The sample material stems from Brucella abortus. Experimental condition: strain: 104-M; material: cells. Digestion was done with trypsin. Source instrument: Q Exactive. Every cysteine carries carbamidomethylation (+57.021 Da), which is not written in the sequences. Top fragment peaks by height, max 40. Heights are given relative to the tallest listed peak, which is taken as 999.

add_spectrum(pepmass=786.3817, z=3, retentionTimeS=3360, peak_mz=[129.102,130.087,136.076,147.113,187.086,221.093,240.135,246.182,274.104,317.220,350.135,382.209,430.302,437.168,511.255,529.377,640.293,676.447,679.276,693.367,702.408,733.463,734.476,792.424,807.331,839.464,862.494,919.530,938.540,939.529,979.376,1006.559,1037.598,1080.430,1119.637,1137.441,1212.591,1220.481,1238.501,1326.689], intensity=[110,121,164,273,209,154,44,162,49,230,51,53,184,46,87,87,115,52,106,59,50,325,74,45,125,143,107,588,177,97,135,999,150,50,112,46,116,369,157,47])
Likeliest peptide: YGESGGQQGDTGTISGEGFVIAVK (secure)
Modified residues: none; Theoretical neutral mass: 2356.1183 Da; Mass error: +2.1 ppm; Cleavages seen: 19 of 23; Protein match: Alanine--tRNA ligase (alaS, Q57CU0); Protein positions: 498-521; Species: Brucella abortus; Neutral mass: 2356.123 Da
Marked peaks: 147.113 is y1, 246.182 is y2, 317.220 is y3, 430.302 is y4, 529.377 is y5, 676.447 is y6, 733.463 is y7, 862.494 is y8, 919.530 is y9, 1006.559 is y10, 1119.637 is y11, 221.093 is b2, 350.135 is b3, 437.168 is b4, 679.276 is b7, 807.331 is b8, 979.376 is b10, 1080.430 is b11, 1137.441 is b12, 1238.501 is b13, 129.102 is y1-18, 130.087 is y1-17, 1220.481 is b13-18, 274.104 is internal GES, 136.076 is imm. Y